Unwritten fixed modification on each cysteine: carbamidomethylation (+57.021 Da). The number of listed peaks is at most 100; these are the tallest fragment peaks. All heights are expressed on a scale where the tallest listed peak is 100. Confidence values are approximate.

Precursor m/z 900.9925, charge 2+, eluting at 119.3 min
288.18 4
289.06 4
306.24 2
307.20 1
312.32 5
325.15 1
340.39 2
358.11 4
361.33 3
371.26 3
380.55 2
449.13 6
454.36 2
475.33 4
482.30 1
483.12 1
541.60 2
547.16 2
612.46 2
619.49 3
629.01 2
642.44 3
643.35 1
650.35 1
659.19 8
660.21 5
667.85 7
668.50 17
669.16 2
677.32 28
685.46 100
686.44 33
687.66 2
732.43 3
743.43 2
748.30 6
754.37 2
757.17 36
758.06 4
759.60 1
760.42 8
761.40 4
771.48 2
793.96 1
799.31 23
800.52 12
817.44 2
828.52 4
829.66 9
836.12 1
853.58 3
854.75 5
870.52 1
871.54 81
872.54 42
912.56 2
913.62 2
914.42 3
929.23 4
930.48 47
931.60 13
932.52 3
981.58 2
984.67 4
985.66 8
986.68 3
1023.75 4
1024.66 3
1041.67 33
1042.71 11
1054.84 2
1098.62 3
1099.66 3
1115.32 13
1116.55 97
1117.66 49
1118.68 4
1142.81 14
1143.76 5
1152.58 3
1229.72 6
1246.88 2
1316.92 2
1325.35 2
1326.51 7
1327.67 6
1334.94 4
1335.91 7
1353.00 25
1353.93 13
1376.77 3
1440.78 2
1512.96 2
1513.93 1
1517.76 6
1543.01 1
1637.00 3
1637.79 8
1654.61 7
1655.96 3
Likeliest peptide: [+27.9949]-FICPLTGLWPINTLK
Estimated confidence: high, 85%
Error: +3.3 ppm | Bonds covered: 9 of 14 | From protein: Beta-2-glycoprotein 1 (APOH, P02749) | Position in protein: 64-78 | Taxon: Homo sapiens | Order not fixed by the main ion series: F1-I2, P4-L5, P10-I11, T13-K15
Marked peaks:
m/z 361.33: y3
m/z 449.13: b3
m/z 475.33: y4
m/z 677.32: y12^2
m/z 685.46: y6
m/z 686.44: y6+i
m/z 732.43: a6
m/z 757.17: y13^2
m/z 760.42: b6
m/z 761.40: b6+i
m/z 799.31: b7-H2O
m/z 817.44: b7
m/z 853.58: y7-H2O
m/z 871.54: y7
m/z 872.54: y7+i
m/z 930.48: b8
m/z 931.60: b8+i
m/z 984.67: y8
m/z 1041.67: y9
m/z 1042.71: y9+i
m/z 1098.62: b9-H2O
m/z 1116.55: b9
m/z 1117.66: b9+i
m/z 1142.81: y10
m/z 1143.76: y10+i
m/z 1353.00: y12
m/z 1353.93: y12+i
m/z 1440.78: b12
m/z 1637.00: b14-H2O
m/z 1637.79: b14-NH3

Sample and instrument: Source organism: Homo sapiens. Recorded for this sample: material: blood plasma, immunodepleted of 14 abundant proteins. Protease for the digest: trypsin. The instrument was LTQ Orbitrap Elite, and the fragmentation method was CID. Fragment m/z values are accurate only to about 0.5.